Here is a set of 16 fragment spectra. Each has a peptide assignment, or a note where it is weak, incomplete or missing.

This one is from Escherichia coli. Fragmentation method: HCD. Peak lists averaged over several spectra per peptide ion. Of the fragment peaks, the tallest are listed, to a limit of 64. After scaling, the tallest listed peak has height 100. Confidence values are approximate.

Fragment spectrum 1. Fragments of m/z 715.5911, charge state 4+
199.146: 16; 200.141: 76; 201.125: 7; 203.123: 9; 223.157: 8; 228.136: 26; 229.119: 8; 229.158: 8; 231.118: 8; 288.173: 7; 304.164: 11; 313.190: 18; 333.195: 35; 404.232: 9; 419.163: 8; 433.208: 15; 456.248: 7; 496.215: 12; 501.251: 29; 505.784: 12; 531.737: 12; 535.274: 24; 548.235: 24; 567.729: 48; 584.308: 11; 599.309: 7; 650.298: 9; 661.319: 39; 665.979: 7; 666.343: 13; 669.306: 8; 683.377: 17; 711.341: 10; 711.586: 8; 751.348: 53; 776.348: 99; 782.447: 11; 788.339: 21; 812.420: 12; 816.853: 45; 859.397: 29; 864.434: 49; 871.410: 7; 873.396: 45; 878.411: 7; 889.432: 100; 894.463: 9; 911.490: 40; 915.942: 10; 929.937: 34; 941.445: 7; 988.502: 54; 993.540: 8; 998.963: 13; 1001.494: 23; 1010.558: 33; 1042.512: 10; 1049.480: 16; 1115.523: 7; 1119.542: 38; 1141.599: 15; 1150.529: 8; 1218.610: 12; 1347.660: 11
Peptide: NLTDYGAFVDLGGVDGLLHITDMAWK with a potassium ion in place of a proton (+37.956 Da); the site is not settled (confidence 0.90)
What each peak is: a2+ at 200.141 | b2+ at 228.136 | y2+ at 333.195 | y3+ at 404.232 | int TDMA at 419.163 | y8++ at 501.251 | y4+ at 535.274 | y5+ at 650.298 | precursor-NH3++++ at 711.341 | precursor-NH3++++ iso1 at 711.586 | y6+ at 751.348 | y7+ at 864.434 | y8+ at 1001.494

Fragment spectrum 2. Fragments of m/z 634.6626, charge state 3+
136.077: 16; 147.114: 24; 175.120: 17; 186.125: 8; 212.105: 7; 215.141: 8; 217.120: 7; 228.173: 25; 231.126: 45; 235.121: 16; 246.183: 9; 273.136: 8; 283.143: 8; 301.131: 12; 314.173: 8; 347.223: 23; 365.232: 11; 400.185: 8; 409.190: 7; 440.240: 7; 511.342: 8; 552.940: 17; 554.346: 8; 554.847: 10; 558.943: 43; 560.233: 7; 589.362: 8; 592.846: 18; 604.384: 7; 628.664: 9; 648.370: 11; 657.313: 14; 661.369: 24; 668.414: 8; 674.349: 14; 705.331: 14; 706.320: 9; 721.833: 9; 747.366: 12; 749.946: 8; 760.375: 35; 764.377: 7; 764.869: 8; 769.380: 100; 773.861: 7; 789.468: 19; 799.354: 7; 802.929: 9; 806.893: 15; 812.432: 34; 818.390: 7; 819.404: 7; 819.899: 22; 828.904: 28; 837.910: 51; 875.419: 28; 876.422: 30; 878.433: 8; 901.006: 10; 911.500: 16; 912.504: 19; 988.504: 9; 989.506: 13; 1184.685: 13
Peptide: VKHPSEIVNVGDEITVK + a potassium ion in place of a proton (+37.956 Da) (site open) (confidence 0.90)
What each peak is: y1+ at 147.114 | b2+ at 228.173 | y2+ at 246.183 | y3+ at 347.223 | b3+ at 365.232 | y7++ at 400.185 | y15+++ at 558.943 | precursor-H2O+++ at 628.664 | b13++ at 721.833 | y14-H2O++ at 760.375 | y14++ at 769.380 | y7+ at 799.354 | b15-H2O++ at 819.899 | b15++ at 828.904 | y15++ at 837.910 | b16++ at 878.433

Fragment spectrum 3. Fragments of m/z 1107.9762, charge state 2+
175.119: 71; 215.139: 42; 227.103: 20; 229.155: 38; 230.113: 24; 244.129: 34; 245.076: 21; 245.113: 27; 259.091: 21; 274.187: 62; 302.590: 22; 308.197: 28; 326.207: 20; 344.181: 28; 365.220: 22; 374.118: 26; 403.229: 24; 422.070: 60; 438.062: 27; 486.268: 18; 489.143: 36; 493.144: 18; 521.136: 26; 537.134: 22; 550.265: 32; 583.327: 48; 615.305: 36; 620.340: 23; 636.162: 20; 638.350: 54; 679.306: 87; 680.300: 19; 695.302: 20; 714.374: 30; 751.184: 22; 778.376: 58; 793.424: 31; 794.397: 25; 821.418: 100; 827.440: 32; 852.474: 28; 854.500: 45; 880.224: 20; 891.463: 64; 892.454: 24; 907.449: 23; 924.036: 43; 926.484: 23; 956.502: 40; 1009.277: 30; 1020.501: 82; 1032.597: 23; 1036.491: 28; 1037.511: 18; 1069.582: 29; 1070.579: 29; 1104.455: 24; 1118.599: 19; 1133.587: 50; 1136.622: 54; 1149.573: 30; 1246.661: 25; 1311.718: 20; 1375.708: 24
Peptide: C(+31.99)DMVDDEELLELVEM(+15.99)EVR (confidence 0.55); alternatively CDM(+31.99)VDDEELLELVEM(+15.99)EVR (confidence 0.40)
What each peak is, taking the likeliest candidate: y1+ at 175.119 | y2+ at 274.187 | int DEE at 374.118 | y3+ at 403.229 | y4-CH4SO+ at 486.268 | int DDEE at 489.143 | y4+ at 550.265 | y5-CH4SO+ at 615.305 | y5+ at 679.306 | y5+ iso1 at 680.300 | y6-CH4SO+ at 714.374 | y6+ at 778.376 | y7+ at 891.463 | y7+ iso1 at 892.454 | y8-CH4SO+ at 956.502 | y8+ at 1020.501 | y9-CH4SO+ at 1069.582 | y9-CH4SO+ iso1 at 1070.579 | y9+ at 1133.587 | y10+ at 1246.661 | y11-CH4SO+ at 1311.718 | y11+ at 1375.708

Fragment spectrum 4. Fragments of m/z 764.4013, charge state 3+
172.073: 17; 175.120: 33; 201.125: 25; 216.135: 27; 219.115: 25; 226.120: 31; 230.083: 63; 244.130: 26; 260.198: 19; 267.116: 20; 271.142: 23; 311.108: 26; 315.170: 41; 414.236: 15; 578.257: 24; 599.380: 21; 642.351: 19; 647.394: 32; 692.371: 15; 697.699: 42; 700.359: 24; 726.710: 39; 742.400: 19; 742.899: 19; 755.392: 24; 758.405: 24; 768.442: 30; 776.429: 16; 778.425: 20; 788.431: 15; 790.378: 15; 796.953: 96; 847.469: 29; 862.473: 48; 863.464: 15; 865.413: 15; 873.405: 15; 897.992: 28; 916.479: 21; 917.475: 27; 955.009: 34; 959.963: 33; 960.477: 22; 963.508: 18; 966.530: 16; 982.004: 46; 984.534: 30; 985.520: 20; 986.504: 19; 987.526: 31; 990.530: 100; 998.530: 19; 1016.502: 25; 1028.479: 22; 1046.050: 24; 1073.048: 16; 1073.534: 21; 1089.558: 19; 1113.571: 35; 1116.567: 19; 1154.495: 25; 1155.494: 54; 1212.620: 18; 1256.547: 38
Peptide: LSKEYDHIKDVNDLPELLK with a sodium ion in place of a proton (+21.982 Da) (unlocalised) (confidence 0.99)
What each peak is: b2+ at 201.125 | y2+ at 260.198 | y5+ at 599.380 | y11++ at 642.351 | y17+++ at 697.699 | y18+++ at 726.710 | precursor-H2O+++ at 758.405 | b13++ at 790.378 | y15++ at 917.475 | b16++ at 959.963 | b16++ iso1 at 960.477 | y16++ at 982.004 | b17++ at 1016.502 | y17++ at 1046.050 | b18++ at 1073.048 | b18++ iso1 at 1073.534 | y18++ at 1089.558

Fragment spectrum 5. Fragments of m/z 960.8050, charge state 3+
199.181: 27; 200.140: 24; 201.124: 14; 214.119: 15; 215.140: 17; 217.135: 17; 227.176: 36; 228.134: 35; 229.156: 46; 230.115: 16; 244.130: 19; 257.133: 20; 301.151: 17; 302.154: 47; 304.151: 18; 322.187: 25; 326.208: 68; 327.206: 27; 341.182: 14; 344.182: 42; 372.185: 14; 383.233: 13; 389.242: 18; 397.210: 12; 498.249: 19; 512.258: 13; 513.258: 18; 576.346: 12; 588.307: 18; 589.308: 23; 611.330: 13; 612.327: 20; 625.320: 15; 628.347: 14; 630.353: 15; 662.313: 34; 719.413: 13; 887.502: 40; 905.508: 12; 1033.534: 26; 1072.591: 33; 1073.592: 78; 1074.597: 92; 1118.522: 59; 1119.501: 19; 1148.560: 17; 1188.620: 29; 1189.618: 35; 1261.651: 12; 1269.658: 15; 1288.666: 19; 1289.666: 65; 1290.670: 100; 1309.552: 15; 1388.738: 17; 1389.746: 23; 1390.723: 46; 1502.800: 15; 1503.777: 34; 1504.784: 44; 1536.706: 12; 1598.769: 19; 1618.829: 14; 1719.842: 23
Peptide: ILLSSMPGC(+57.02)AV(+31.99)TEVEIDGVLHEYSTK (confidence 0.90)
Modifications: carbamidomethylation on C9 and dioxidation on V11
Calculated mass: 2879.3933 Da
Matched intensity: 16%
What each peak is: a2+ at 199.181 | b2+ at 227.176 | y4+ at 498.249 | y9+ at 1033.534 | y20++ at 1118.522 | y10+ at 1148.560 | y11+ at 1261.651 | y12+ at 1390.723 | y14+ at 1618.829 | y15+ at 1719.842

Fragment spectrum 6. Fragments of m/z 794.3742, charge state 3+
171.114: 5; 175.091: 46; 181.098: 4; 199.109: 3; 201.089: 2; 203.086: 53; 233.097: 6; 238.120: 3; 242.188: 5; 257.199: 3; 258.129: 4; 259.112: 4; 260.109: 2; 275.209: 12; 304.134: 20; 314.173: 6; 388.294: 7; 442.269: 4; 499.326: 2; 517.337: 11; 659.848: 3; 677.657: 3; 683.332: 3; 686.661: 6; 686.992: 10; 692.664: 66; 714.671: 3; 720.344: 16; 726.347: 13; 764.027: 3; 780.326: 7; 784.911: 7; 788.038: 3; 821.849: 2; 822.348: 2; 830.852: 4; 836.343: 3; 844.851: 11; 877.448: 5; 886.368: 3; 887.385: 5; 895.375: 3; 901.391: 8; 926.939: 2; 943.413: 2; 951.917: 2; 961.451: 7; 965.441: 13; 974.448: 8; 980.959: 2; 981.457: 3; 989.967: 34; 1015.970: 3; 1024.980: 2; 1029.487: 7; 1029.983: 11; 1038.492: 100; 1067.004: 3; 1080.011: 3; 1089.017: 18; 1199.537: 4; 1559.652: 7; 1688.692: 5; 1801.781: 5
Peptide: AMTPGCTVQACGLRDNMDELKK (confidence 0.90)
Modifications: none
Calculated mass: 2380.1007 Da
Matched intensity: 26%
What each peak is: a2+ at 175.091 | b2+ at 203.086 | y2-H2O+ at 257.199 | y2+ at 275.209 | b3+ at 304.134 | y3+ at 388.294 | y4-H2O+ at 499.326 | y4+ at 517.337 | y11++ at 659.848 | y7+ at 877.448 | b10-NH3+ at 943.413

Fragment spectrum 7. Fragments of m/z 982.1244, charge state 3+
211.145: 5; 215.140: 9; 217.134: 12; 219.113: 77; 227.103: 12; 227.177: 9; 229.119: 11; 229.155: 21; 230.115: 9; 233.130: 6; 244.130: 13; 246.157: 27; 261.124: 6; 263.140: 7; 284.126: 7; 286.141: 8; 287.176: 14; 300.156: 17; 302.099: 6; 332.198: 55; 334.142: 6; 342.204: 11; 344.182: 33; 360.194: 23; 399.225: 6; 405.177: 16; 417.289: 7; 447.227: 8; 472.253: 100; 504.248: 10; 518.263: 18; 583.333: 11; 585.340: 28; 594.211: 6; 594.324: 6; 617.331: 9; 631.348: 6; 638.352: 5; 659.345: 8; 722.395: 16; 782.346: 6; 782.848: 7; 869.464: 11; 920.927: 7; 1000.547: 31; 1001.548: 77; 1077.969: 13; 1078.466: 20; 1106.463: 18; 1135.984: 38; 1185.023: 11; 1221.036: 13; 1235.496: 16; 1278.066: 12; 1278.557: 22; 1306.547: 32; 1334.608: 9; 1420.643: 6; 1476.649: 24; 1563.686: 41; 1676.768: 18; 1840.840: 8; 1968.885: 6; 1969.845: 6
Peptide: FAIIDAVNGEEYLSGLAEC(+79.97)FHLPEAR (confidence 0.90)
Modifications: phosphorylation on C19
Calculated mass: 2943.3514 Da
Matched intensity: 34%
What each peak is: b2+ at 219.113 | y2+ at 246.157 | int DAV at 286.141 | int IDA at 300.156 | b3+ at 332.198 | int IID at 342.204 | int IDAV at 399.225 | y4+ at 472.253 | y5+ at 585.340 | b6+ at 631.348 | y6+ at 722.395 | y7+ at 869.464 | y10-NH3+ at 1235.496

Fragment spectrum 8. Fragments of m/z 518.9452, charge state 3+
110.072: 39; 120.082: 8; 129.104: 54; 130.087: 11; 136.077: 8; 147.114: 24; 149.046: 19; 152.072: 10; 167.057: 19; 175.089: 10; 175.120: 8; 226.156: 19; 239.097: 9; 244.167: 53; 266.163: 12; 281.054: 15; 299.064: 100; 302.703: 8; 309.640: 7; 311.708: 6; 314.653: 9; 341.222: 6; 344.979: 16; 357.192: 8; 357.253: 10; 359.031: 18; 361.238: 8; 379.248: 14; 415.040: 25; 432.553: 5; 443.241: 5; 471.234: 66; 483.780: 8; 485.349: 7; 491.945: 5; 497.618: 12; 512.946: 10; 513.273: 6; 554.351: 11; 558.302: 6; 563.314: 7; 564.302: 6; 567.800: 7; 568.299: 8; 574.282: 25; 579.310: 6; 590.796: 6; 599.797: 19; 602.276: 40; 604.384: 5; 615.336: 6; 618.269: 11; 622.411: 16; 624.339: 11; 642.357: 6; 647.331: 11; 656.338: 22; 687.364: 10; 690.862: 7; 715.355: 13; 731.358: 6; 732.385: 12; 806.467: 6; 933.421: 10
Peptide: RAENML(+15.99)W(+15.99)HKLPK (confidence 0.85); alternatively RAENM(+15.99)L(+15.99)WHKLPK (confidence 0.15)
Modifications: oxidation on L6 and oxidation on W7
Calculated mass: 1553.8137 Da
Matched intensity: 50%
What each peak is, taking the likeliest candidate: H immonium at 110.072 | y1-H2O+ at 129.104 | y1-NH3+ at 130.087 | y1+ at 147.114 | y2-H2O+ at 226.156 | y2+ at 244.167 | y5++ at 311.708 | b3+ at 357.192 | y3+ at 357.253 | int HKL at 379.248 | a4+ at 443.241 | b4+ at 471.234 | y4+ at 485.349 | precursor-H2O+++ at 512.946 | precursor-NH3+++ at 513.273 | a5+ at 574.282 | b9-H2O++ at 590.796 | b9++ at 599.797 | b5+ at 602.276 | y5+ at 622.411 | b10-H2O++ at 647.331 | b10++ at 656.338 | y11-H2O++ at 690.862 | b6+ at 731.358

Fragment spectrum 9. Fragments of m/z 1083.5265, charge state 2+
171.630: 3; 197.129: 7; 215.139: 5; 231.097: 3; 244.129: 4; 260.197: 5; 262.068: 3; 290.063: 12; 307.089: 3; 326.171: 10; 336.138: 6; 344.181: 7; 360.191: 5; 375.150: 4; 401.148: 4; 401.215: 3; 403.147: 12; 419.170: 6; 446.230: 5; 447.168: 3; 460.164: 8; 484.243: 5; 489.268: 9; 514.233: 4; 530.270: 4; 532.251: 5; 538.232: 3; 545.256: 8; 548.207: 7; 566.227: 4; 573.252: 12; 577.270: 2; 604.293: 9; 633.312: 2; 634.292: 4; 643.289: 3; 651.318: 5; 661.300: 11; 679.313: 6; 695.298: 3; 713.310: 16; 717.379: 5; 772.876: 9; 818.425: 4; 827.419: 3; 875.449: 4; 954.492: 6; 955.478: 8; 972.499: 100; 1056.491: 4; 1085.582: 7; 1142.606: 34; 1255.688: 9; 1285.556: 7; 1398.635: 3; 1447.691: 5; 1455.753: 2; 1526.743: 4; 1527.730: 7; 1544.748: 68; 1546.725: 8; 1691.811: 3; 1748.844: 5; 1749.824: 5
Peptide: LTEMGFPC(+31.99)IGLPGTIDNDIK (confidence 0.99)
Modifications: dioxidation on C8
Calculated mass: 2165.0384 Da
Matched intensity: 61%
What each peak is: b2-H2O+ at 197.129 | b2+ at 215.139 | int TE at 231.097 | y2+ at 260.197 | b3-H2O+ at 326.171 | int MGF at 336.138 | b3+ at 344.181 | int PGTID at 484.243 | y4+ at 489.268 | b5-H2O+ at 514.233 | y5+ at 604.293 | a6+ at 651.318 | b6-H2O+ at 661.300 | b6+ at 679.313 | y6+ at 717.379 | y7+ at 818.425 | y8+ at 875.449 | y9-H2O+ at 954.492 | y9-NH3+ at 955.478 | y9+ at 972.499 | y10+ at 1085.582 | y11+ at 1142.606 | y12+ at 1255.688 | b15-H2O+ at 1544.748

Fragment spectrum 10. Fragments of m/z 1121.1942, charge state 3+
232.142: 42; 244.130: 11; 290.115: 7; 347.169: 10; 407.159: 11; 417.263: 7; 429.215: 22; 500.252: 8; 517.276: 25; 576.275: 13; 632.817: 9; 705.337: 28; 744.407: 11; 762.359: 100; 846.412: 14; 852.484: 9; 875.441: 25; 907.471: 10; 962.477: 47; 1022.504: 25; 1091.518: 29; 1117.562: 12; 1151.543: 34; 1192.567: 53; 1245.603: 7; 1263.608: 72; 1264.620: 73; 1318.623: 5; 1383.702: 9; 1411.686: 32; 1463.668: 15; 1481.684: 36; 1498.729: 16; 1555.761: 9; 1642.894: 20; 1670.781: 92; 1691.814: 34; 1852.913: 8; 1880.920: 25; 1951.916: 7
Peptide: FLRTPEYDELFSGDPIW(+31.99)ATESIGGMGLDGR (confidence 0.99)
Modifications: dioxidation on W17
Calculated mass: 3360.5609 Da
Matched intensity: 94%
What each peak is: y2+ at 232.142 | int W(+31.99)A at 290.115 | y3+ at 347.169 | int FSGD at 407.159 | b3+ at 417.263 | int PIW(+31.99) at 429.215 | y5-NH3+ at 500.252 | y5+ at 517.276 | b9++ at 576.275 | b10++ at 632.817 | y7+ at 705.337 | b6+ at 744.407 | y8+ at 762.359 | y16++ at 846.412 | y9+ at 875.441 | b7+ at 907.471 | y10+ at 962.477 | b8+ at 1022.504 | y11+ at 1091.518 | b9+ at 1151.543 | y12+ at 1192.567 | y13-H2O+ at 1245.603 | y13+ at 1263.608 | b10+ at 1264.620 | a11+ at 1383.702 | b11+ at 1411.686 | y14-H2O+ at 1463.668 | y14+ at 1481.684 | b12+ at 1498.729 | b13+ at 1555.761 | b14+ at 1670.781 | y16+ at 1691.814 | a16+ at 1852.913 | b16+ at 1880.920

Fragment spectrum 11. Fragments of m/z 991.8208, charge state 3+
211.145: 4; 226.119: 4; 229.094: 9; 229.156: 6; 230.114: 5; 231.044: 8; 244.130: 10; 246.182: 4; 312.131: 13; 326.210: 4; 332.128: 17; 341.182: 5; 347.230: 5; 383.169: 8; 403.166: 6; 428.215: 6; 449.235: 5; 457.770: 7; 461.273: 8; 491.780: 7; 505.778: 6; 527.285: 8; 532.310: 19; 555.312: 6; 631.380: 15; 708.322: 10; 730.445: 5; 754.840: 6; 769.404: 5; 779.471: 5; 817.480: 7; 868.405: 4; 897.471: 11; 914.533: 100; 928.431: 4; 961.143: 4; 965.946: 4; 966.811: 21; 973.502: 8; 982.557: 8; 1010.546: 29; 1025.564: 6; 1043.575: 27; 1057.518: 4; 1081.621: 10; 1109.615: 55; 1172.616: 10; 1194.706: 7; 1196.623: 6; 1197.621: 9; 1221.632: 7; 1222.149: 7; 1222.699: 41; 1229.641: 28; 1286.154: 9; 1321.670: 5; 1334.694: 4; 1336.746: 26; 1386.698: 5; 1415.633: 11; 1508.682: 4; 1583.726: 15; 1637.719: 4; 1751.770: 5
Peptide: AMEAPLRQIVLNC(+305.07)GEEPSVVANTVK (confidence 0.99)
Modifications: glutathionylation on C13
Calculated mass: 2972.4406 Da
Matched intensity: 70%
What each peak is: int PL at 211.145 | y2-NH3+ at 229.156 | y2+ at 246.182 | b3+ at 332.128 | y3+ at 347.230 | b4+ at 403.166 | b8++ at 449.235 | y9++ at 457.770 | y4+ at 461.273 | b9++ at 505.778 | y5+ at 532.310 | b10++ at 555.312 | y6+ at 631.380 | y7+ at 730.445 | b7+ at 769.404 | y8+ at 817.480 | b8+ at 897.471 | y9+ at 914.533 | b15++ at 965.946 | a9+ at 982.557 | b9+ at 1010.546 | y10-H2O+ at 1025.564 | y10+ at 1043.575 | a10+ at 1081.621 | b10+ at 1109.615 | y11+ at 1172.616 | a11+ at 1194.706 | b11+ at 1222.699 | y12+ at 1229.641 | y21++ at 1286.154 | y22++ at 1321.670 | b12+ at 1336.746 | y13+ at 1637.719 | y14+ at 1751.770

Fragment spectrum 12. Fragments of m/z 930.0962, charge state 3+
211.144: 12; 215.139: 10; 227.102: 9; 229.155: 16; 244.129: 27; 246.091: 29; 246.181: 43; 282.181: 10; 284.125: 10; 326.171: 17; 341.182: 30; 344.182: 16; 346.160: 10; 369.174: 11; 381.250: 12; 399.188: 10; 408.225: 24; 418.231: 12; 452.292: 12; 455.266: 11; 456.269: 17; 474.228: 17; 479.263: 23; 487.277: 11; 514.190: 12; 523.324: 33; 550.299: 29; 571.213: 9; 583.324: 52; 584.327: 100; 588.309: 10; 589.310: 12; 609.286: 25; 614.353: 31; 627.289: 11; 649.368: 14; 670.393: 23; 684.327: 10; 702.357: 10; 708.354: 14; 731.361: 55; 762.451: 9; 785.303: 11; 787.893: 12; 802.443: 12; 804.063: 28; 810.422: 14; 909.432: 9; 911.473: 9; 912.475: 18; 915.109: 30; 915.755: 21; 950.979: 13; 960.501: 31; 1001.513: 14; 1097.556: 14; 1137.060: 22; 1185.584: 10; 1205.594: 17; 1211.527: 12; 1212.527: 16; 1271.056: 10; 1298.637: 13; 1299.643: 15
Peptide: MAMHGVDTPID(+45.99)YLNSHGTSTPVGDVK (confidence 0.90)
Modifications: methylthio (MMTS) blocking on D11
Calculated mass: 2787.2666 Da
Matched intensity: 17%
What each peak is: y2-NH3+ at 229.155 | y2+ at 246.181 | y3-NH3+ at 344.182 | y4+ at 418.231 | y6+ at 614.353 | y15++ at 787.893 | y10+ at 960.501 | y11+ at 1097.556 | y13+ at 1298.637 | y13+ iso1 at 1299.643

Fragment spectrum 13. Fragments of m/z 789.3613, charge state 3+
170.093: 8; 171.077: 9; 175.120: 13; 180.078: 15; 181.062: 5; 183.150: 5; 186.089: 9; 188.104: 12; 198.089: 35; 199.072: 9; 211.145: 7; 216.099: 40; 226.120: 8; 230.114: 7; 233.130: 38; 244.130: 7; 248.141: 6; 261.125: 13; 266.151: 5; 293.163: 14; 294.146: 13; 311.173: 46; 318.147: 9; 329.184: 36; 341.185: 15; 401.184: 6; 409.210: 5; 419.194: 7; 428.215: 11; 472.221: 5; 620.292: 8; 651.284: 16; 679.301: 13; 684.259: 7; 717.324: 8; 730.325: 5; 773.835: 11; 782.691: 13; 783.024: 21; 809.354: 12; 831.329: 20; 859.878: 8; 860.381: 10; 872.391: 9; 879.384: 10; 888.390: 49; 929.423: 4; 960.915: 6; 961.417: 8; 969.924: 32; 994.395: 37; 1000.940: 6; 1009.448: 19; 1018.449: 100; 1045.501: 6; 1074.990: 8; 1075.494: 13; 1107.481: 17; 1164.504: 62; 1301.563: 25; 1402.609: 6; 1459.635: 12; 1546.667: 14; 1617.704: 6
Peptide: QSLPYGTASGTHGLYFCAYCAR (confidence 0.60)
What each peak is: y1+ at 175.120 | a2+ at 188.104 | b2-H2O+ at 198.089 | b2-NH3+ at 199.072 | b2+ at 216.099 | int GTA at 230.114 | b3-H2O+ at 311.173 | int PYG at 318.147 | b3+ at 329.184 | b4-NH3+ at 409.210 | int PYGT at 419.194 | b13-H2O++ at 620.292 | b7-NH3+ at 730.325 | b9-NH3+ at 888.390 | b19-NH3++ at 1000.940 | b19++ at 1009.448 | b11-H2O+ at 1045.501

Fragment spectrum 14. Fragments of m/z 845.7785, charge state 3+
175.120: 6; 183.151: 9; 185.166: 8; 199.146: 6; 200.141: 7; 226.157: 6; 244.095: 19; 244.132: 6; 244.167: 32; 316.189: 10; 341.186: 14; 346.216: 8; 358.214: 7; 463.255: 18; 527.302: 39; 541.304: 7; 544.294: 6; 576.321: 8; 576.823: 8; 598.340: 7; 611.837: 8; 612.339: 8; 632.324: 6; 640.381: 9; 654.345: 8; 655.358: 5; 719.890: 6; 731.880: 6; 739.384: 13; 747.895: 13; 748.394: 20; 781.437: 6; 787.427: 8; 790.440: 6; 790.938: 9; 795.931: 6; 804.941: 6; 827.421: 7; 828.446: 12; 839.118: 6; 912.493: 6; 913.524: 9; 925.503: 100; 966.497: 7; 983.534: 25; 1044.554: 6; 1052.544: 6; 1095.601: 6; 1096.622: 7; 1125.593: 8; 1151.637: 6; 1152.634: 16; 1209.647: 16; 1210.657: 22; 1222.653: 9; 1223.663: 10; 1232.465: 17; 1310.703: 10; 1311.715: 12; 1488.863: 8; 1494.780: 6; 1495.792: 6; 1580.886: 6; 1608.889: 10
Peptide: EAIK(+45.99)RAEAAPAATGGGIPGMLPWPK (confidence 0.90)
Modifications: methylthio (MMTS) blocking on K4
Calculated mass: 2534.3138 Da
Matched intensity: 47%
What each peak is: y2-H2O+ at 226.157 | int AAT at 244.132 | y2+ at 244.167 | int PAAT at 341.186 | y8++ at 463.255 | y4+ at 527.302 | y11++ at 576.823 | y5+ at 640.381 | b7-NH3+ at 827.421 | y7+ at 828.446 | y8+ at 925.503 | b22-H2O++ at 1044.554 | y10+ at 1095.601 | y10+ iso1 at 1096.622 | y11+ at 1152.634 | y12+ at 1209.647 | y12+ iso1 at 1210.657 | y13+ at 1310.703 | y13+ iso1 at 1311.715

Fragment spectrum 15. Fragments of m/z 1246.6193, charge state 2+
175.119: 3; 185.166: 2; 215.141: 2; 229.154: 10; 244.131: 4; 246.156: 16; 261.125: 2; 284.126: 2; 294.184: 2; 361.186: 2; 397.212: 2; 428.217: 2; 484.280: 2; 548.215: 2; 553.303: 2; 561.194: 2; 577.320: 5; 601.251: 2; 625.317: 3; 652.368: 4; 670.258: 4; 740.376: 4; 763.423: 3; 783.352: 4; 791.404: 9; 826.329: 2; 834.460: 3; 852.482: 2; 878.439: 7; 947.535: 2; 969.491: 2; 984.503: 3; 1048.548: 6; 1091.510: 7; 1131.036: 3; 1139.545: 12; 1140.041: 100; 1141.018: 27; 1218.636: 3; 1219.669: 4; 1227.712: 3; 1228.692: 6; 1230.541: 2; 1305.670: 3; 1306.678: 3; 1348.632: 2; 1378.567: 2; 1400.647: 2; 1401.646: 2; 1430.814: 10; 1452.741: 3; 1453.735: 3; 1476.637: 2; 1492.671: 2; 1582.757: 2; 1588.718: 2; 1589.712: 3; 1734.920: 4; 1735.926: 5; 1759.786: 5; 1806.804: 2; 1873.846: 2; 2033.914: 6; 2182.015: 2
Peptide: LVPPGACGELCFSGLGISPGYLDAR (confidence 0.90)
Modifications: none
Calculated mass: 2491.2240 Da
Matched intensity: 16%
What each peak is: y1+ at 175.119 | a2+ at 185.166 | y2+ at 246.156 | y3+ at 361.186 | y7+ at 791.404 | y8+ at 878.439 | y10+ at 1048.548 | y12+ at 1218.636 | y13+ at 1305.670 | y13+ iso1 at 1306.678 | y14+ at 1452.741 | y14+ iso1 at 1453.735

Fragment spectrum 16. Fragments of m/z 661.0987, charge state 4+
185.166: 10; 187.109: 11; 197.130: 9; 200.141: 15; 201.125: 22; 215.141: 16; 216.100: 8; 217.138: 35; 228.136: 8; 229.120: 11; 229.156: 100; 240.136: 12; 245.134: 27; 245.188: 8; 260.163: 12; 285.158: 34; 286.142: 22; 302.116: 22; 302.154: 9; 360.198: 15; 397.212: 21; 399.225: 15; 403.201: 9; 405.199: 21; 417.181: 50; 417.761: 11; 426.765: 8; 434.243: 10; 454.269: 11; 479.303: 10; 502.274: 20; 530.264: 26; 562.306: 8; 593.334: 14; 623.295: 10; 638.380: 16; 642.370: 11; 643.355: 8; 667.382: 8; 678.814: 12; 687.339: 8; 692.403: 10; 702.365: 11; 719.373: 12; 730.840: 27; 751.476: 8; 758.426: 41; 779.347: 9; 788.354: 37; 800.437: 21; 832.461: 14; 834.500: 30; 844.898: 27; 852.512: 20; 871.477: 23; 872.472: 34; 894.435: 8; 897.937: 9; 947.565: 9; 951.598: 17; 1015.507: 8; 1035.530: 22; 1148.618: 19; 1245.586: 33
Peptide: KIPGLELTVLDSQCCGIAGTYGFKK (confidence 0.90)
Modifications: none
Calculated mass: 2640.3655 Da
Matched intensity: 15%
What each peak is: b8-H2O++ at 417.761 | b8++ at 426.765 | y4+ at 479.303 | b6+ at 638.380 | y5+ at 642.370 | b7+ at 751.476 | y7+ at 800.437 | b8-H2O+ at 834.500 | b8+ at 852.512 | y8+ at 871.477 | b9+ at 951.598